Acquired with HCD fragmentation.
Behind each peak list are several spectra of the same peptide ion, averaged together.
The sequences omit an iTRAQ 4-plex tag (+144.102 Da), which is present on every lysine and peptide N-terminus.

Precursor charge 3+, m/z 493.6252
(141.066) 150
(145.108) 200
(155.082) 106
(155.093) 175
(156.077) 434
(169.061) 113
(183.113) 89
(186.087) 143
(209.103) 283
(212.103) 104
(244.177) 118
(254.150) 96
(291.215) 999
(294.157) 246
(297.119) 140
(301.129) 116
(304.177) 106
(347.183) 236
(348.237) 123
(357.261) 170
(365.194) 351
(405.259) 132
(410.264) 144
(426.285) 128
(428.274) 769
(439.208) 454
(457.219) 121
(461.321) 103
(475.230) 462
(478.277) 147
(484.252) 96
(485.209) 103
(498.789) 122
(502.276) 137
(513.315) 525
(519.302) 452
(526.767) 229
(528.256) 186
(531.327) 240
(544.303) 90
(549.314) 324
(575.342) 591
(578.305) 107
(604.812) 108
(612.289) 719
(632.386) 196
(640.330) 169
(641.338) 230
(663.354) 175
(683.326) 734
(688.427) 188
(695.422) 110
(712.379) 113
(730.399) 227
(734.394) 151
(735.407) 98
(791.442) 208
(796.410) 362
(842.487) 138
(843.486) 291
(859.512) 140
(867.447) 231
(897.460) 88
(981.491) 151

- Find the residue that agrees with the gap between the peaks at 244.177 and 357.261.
  The step is 113.084; leucine or isoleucine (L/I) has residue mass 113.084 and matches it.

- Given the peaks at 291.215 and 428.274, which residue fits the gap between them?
  Here the gap is 137.059, a match for histidine (H) with its residue mass of 137.059.

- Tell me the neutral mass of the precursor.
  By the relation M = (m/z − 1.00728) × 3, M is 1477.854 Da.

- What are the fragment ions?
  291.22 [y1 +K]; 428.27 [y2 +H]; 575.34 [y3 +F]; 688.43 [y4 +L]; 244.18 [b1 +V]; 357.26 [b2 +I]; 531.33 [b4 +SS]; 791.44 [b6 +PY]; 410.26 [y2-H2O]; 426.29 [b3-H2O]; 513.32 [b4-H2O]; 145.11 [whole tag]

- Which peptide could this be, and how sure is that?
  1) VISSPYLFHK	firm, 99%

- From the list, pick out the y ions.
  y1, y2, y3 and y4.

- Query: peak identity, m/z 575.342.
  m/z: 575.342 | Ion: y3 | Description: the last 3 residues (FHK), charge 1+